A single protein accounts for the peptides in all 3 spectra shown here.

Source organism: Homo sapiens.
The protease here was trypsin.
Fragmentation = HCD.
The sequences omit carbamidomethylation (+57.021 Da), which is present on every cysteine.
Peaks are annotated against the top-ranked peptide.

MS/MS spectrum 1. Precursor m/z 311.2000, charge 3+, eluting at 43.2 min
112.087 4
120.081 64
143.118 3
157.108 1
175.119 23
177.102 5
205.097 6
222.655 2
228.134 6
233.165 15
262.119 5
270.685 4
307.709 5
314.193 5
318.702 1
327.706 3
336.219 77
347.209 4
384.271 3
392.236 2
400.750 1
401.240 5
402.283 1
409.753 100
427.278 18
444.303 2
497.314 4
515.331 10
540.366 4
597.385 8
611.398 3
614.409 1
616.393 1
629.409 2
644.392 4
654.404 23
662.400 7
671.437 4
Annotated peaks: {"112.087": "R-17 immonium", "120.081": "F immonium", "157.108": "y1-18", "175.119": "y1", "177.102": "int FG-28", "205.097": "int FG", "222.655": "y3(2+)", "228.134": "int GGL", "233.165": "a2", "262.119": "int FGG", "270.685": "y4-17(2+)", "307.709": "y5(2+)", "314.193": "y2-17", "327.706": "y6-17(2+)", "336.219": "y6(2+)", "401.240": "y7-17(2+)", "409.753": "y7(2+)", "427.278": "y3-17", "444.303": "y3", "540.366": "y4-17", "597.385": "y5-17", "614.409": "y5", "654.404": "y6-17", "671.437": "y6"}
Suggested sequence: LFGGLLRR
Conf.: firm, 99%

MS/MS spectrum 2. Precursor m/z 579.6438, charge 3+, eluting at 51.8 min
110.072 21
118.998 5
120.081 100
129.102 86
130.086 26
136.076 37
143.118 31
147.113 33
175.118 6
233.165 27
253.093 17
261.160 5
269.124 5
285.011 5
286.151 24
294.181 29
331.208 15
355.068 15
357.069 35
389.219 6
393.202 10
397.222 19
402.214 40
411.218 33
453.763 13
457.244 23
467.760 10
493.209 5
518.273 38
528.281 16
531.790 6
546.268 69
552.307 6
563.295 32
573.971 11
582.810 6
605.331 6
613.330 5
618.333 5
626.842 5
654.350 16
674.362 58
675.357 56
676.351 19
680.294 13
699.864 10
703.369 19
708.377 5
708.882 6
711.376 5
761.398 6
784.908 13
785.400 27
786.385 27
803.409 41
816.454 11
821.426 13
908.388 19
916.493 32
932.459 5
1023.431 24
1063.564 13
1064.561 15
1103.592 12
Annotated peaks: {"120.081": "F immonium", "129.102": "y1-18", "130.086": "y1-17", "136.076": "Y immonium", "147.113": "y1", "233.165": "int FL-28", "261.160": "int FL", "269.124": "b2-17", "286.151": "b2", "294.181": "y2", "389.219": "int PYK", "411.218": "b6(2+)", "457.244": "y3", "467.760": "b7(2+)", "518.273": "a4", "528.281": "y4", "531.790": "b8(2+)", "546.268": "b4", "573.971": "precursor-17(3+)", "674.362": "b5", "786.385": "y6-17", "803.409": "y6", "821.426": "b6", "916.493": "y7", "1063.564": "y8", "1064.561": "y8 13C"}
Suggested sequence: REPYKFLQFAYFK
Conf.: firm, 99%

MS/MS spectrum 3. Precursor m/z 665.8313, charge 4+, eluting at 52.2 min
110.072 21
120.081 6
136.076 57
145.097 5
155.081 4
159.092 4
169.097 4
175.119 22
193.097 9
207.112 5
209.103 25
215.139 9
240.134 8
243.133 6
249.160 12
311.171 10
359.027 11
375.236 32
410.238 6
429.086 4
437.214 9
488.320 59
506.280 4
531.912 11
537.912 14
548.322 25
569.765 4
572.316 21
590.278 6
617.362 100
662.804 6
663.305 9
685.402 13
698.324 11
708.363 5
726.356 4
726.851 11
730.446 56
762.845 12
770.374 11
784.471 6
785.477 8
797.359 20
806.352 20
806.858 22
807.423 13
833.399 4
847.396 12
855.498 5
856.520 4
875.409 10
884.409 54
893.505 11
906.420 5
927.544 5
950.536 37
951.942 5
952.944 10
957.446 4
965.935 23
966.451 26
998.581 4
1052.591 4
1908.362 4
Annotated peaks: {"110.072": "H immonium", "136.076": "Y immonium", "159.092": "W immonium", "175.119": "y1", "209.103": "b2", "215.139": "int LE-28", "243.133": "int LE", "375.236": "y3", "437.214": "b4", "488.320": "y4", "537.912": "b14(3+)", "569.765": "b10(2+)", "617.362": "y5", "662.804": "b11(2+)", "663.305": "b11(2+) 13C", "698.324": "b12(2+)", "730.446": "y6", "762.845": "b13(2+)", "797.359": "b14-18(2+)", "806.352": "b14(2+)", "806.858": "b14(2+) 13C", "847.396": "b15-17(2+)", "875.409": "b16-18(2+)", "884.409": "b16(2+)", "893.505": "y7", "950.536": "y8", "965.935": "b17(2+)"}
Suggested sequence: HALDKYSGEHWAESVGYLEISLR
Conf.: firm, 99%

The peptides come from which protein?
Cartilage-associated protein (CRTAP, O75718).

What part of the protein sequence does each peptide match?
HALDKYSGEHWAESVGYLEISLR (50-72), LFGGLLRR (108-115), REPYKFLQFAYFK (145-157).

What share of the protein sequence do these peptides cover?
44 of its 401 residues (11%).